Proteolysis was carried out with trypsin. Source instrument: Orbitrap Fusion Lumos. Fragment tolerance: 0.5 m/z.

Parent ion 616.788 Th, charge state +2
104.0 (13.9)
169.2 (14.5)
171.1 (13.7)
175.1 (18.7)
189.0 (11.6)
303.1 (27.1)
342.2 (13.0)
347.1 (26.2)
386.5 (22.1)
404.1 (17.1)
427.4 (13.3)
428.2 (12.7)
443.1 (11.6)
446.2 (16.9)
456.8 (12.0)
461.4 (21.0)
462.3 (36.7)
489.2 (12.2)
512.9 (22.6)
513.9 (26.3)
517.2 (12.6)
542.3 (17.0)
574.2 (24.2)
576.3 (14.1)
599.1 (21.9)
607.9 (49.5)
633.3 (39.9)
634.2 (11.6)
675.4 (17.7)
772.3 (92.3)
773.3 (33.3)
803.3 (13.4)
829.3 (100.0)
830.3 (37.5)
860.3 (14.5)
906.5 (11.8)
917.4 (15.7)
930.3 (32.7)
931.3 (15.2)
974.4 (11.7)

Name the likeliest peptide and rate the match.
MGNTGPTGAVGDR (prob. 99%)

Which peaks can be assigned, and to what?
171.1 → b2-H2O
175.1 → y1
189.0 → b2
303.1 → b3
347.1 → y3
404.1 → b4
443.1 → b5-H2O
446.2 → y4
456.8 → y10-H2O²⁺
513.9 → y11-H2O²⁺
517.2 → y5
574.2 → y6
607.9 → prec-H2O²⁺
675.4 → y7
772.3 → y8
773.3 → y8 M+1
829.3 → y9
830.3 → y9 M+1
930.3 → y10
931.3 → y10 M+1

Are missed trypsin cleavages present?
None were missed.